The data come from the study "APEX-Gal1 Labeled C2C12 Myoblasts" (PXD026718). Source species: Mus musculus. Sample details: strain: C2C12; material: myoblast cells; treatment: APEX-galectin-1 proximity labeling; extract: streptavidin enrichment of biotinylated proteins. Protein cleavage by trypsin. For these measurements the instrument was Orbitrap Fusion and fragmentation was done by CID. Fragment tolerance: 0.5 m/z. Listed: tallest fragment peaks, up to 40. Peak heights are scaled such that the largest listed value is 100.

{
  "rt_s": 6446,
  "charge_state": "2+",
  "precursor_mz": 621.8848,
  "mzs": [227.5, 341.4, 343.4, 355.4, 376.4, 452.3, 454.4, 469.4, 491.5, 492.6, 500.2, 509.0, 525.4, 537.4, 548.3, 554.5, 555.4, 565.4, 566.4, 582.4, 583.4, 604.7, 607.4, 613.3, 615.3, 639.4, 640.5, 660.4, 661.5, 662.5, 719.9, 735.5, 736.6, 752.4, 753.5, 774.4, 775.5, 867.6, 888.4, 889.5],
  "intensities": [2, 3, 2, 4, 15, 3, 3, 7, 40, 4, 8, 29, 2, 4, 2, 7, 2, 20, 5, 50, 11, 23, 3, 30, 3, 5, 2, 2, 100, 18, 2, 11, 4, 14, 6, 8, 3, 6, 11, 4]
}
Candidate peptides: {"LLQNIGIDK(tmt)": 0.99}
Molecular formula: C53[13C]4H100N13[15N]O16
Calculated monoisotopic mass: 1241.7546 Da
Matched intensity: 82%
Bond coverage: 7 of 8
Protein's organism: Mus musculus
Measured neutral mass: 1241.755 Da
Stretches of unproven order: none
Peak annotations: 355.4 = b3, 376.4 = y1, 452.3 = b4-NH3, 469.4 = b4, 491.5 = y2, 492.6 = y2 iso1, 509.0 = y7(2+), 554.5 = a5, 565.4 = b5-NH3 or y8(2+), 582.4 = b5, 583.4 = b5 iso1, 604.7 = y3, 639.4 = b6, 640.5 = b6 iso1, 661.5 = y4, 662.5 = y4 iso1, 735.5 = b7-NH3, 736.6 = b7-NH3 iso1, 752.4 = b7, 753.5 = b7 iso1, 867.6 = b8, 888.4 = y6, 889.5 = y6 iso1